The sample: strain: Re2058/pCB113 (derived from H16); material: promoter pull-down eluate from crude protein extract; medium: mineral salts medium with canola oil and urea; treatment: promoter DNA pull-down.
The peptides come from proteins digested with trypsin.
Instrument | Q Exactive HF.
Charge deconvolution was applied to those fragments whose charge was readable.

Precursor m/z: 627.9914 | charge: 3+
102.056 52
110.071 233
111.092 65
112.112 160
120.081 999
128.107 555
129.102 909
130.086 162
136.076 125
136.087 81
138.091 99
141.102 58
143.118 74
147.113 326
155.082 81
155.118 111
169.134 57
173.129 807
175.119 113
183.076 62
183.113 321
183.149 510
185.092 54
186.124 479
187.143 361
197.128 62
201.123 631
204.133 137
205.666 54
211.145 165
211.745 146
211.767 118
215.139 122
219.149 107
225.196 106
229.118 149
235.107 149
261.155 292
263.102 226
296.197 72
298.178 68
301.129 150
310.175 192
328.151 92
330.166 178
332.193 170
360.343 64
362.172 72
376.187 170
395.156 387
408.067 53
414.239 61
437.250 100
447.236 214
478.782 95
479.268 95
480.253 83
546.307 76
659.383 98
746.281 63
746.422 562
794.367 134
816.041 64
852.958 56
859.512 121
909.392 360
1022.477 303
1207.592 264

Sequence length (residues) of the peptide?
18 residues long.

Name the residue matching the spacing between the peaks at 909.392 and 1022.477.
For a gap of 113.085, the match is leucine or isoleucine (L/I), with residue mass 113.084.

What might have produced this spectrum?
VTLDFVGKIDGEEFAGGK [secure, 99%]

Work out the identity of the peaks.
102.06	imm E
120.08	imm F
129.10	y1-H2O
130.09	y1-NH3
147.11	y1
173.13	a2
183.11	b2-H2O
186.12	y2-H2O
201.12	b2
204.13	y2
261.16	y3
296.20	b3-H2O
330.17	int(TLD)
332.19	y4
362.17	int(DFV)
376.19	int(LDF)
794.37	y8
909.39	y9
1022.48	y10
1207.59	y12

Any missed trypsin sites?
1 left uncut: after K8.

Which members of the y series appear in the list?
y1, y2, y3, y4, y8, y9, y10 and y12.